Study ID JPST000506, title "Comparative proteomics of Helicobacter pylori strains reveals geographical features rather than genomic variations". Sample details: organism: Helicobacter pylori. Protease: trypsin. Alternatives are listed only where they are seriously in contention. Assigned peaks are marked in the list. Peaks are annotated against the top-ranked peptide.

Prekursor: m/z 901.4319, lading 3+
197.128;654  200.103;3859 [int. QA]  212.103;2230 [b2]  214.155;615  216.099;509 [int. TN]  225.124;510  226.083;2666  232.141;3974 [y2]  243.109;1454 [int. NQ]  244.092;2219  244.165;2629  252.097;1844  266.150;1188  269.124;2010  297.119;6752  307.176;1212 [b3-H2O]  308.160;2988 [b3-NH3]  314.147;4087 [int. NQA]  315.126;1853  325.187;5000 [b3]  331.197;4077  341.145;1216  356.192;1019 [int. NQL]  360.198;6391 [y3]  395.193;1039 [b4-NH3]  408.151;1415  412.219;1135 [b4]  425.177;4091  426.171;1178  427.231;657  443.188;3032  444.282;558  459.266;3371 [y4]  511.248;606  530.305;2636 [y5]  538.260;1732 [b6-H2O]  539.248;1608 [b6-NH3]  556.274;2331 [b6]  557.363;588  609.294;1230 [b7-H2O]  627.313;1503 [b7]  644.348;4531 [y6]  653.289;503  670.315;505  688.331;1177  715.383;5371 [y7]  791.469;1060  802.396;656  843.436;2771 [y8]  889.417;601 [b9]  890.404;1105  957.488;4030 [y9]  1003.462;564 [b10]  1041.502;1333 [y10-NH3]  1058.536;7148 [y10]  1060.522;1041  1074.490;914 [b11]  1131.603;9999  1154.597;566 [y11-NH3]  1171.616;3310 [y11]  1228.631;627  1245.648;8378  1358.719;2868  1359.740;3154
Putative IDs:
#1 NPISGSAFN[Deamidated]NATNNQLTNQANAVQGR (60%)
#2 NPISGSAFNN[Deamidated]ATNNQLTNQANAVQGR (30%)
The peaks do not settle the modification site.
From protein: Adhesin (alpA, A0PAR4)
Taxon: Helicobacter pylori